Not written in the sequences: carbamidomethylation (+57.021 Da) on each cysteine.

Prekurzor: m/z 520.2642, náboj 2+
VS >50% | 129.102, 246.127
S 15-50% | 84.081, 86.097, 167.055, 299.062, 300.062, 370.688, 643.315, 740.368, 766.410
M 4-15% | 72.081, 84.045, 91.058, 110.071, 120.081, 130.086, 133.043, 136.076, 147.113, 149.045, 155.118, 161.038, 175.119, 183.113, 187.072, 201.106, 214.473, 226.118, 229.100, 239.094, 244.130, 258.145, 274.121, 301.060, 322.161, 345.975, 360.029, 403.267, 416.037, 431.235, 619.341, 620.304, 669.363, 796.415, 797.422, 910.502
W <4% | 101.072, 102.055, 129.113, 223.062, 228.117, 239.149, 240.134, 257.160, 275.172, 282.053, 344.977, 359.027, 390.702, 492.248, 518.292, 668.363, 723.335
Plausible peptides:
1. CIFTDKQK	0.99
Chemical formula: C45H74N12O14S
Monoisotopic mass: 1038.5168 Da
Cleavages seen: 6 of 7
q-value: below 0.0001
Source protein: Uncharacterized protein (DPMN_143675, A0A9D4GE57)
Location: 214-221
Taxon: Dreissena polymorpha
Stretches of unproven order: C1-I2
Labelled peaks:
246.127 a2
129.102 y1-H2O
84.081 imm. K-NH3
86.097 imm. L/I
766.410 y6
274.121 b2
619.341 y5
133.043 a1
120.081 imm. F
403.267 y3
258.145 y2-NH3
147.113 y1
84.045 imm. Q-NH3
130.086 y1-NH3
492.248 internal FTDK
257.160 y2-H2O
518.292 y4
101.072 imm. Q
275.172 y2

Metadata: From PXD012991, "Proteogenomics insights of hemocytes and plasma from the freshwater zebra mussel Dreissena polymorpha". The sample analysed here came from Dreissena polymorpha. The protein sample was treated with trypsin for digestion. Tandem mass spectra were obtained on Q Exactive.